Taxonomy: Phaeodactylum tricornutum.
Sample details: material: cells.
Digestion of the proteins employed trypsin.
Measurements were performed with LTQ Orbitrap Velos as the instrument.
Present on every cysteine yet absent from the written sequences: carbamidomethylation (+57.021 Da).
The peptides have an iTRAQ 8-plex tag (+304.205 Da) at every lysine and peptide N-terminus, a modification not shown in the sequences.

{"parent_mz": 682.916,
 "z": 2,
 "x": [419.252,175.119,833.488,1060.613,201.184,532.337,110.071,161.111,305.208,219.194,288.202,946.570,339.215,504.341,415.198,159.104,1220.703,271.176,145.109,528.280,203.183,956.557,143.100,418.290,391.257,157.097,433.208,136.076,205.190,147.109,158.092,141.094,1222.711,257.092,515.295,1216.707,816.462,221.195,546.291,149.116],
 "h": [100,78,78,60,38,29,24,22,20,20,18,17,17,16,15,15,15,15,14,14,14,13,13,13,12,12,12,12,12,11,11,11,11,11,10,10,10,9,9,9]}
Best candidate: NIPTFSLIR (99%)
Modifications: only the fixed ones | Molecular formula: C56[13C]7H105N16[15N]O16 | Calculated mass: 1363.8130 Da | Matched intensity: 48% | Cleavages seen: 4 of 8 | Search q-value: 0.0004 | Protein: E3 ubiquitin-protein ligase (PTTT1_LOCUS40021, A0A8J9TA71) | Observed mass: 1363.817 Da
Explained peaks: 158.092 -> y(1)-NH3; 175.119 -> y(1); 271.176 -> y(2)-NH3; 288.202 -> y(2); 391.257 -> a(1); 419.252 -> b(1); 433.208 -> internal-PTFS; 504.341 -> a(2); 532.337 -> b(2); 546.291 -> internal-PTFSL; 816.462 -> y(7)-NH3; 833.488 -> y(7); 946.570 -> y(8)